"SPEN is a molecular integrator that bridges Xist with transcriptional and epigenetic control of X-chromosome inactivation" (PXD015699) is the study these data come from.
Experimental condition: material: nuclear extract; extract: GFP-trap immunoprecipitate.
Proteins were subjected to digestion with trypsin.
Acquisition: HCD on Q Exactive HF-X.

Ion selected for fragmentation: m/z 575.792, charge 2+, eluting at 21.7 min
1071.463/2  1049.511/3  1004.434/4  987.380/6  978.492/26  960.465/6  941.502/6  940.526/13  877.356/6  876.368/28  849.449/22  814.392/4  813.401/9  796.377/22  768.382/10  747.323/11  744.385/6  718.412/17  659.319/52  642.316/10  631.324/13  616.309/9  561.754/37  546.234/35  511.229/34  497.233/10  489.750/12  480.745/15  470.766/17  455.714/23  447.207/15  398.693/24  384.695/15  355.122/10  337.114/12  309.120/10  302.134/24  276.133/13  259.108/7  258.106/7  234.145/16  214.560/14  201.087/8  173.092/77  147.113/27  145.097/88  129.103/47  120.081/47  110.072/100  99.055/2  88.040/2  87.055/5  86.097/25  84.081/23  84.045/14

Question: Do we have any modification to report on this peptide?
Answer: None to report.

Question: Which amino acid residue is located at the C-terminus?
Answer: K = lysine.

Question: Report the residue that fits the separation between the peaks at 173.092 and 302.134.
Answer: The gap is 129.042, which matches glutamate (E), residue mass 129.043.

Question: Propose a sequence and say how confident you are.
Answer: TAEMNEKLSK
Estimated confidence: almost certain, 99%

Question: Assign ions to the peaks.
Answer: 84.05 is Imm-E-H2O, 84.08 is Imm-K-NH3, 86.10 is Imm-L/I, 87.06 is Imm-N, 129.10 is y1-H2O+, 145.10 is a2+, 147.11 is y1+, 173.09 is b2+, 234.15 is y2+, 302.13 is b3+, 480.75 is y8-H2O++, 489.75 is y8++, 718.41 is y6+, 849.45 is y7+, 978.49 is y8+

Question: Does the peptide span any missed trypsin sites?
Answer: 1 found, after K7.

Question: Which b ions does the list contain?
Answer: b2 and b3.